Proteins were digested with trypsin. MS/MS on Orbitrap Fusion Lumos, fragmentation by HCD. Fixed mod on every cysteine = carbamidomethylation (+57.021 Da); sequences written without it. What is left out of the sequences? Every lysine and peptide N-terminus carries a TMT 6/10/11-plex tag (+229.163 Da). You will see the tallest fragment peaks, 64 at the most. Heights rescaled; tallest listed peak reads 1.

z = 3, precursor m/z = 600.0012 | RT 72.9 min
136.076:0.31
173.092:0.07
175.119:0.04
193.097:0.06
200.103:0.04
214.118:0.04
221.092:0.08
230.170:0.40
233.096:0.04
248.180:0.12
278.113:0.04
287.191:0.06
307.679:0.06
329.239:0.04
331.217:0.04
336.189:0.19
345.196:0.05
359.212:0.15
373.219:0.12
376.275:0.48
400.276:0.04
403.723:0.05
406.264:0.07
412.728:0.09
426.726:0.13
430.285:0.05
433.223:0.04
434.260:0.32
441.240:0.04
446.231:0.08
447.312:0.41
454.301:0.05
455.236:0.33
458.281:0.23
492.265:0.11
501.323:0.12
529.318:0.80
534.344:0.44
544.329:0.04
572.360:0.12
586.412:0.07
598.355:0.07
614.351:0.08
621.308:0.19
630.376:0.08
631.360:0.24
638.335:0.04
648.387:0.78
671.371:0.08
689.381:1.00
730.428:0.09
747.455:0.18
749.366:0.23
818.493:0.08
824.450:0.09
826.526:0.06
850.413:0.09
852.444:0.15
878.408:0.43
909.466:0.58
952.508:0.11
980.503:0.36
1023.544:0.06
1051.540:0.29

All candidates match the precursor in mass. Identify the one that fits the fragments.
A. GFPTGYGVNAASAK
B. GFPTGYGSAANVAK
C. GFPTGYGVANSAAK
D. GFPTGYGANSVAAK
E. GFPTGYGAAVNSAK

GFPTGYGAAVNSAK, candidate E. b and y ions that find a matching peak: 8 for A, 7 for B, 7 for C, 9 for D and 13 for E.

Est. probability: 99%
Assigned peaks: 689.381 b5, 648.387 y4, 909.466 b7, 376.275 y1, 534.344 y3, 447.312 y2, 230.170 intact tag, 980.503 b8, 434.260 b2, 136.076 Y immonium, 1051.540 b9, 631.360 y4-NH3, 747.455 y5, 852.444 b6, 952.508 a8, 824.450 a6, 730.428 y5-NH3, 630.376 y4-H2O, 671.371 b5-H2O, 818.493 y6, 221.092 internal GY, 614.351 b4-H2O, 406.264 a2, 1023.544 a9, 193.097 internal GY-CO, 287.191 b1, 430.285 y2-NH3, 278.113 internal GYG, 200.103 internal GAA, 214.118 internal VN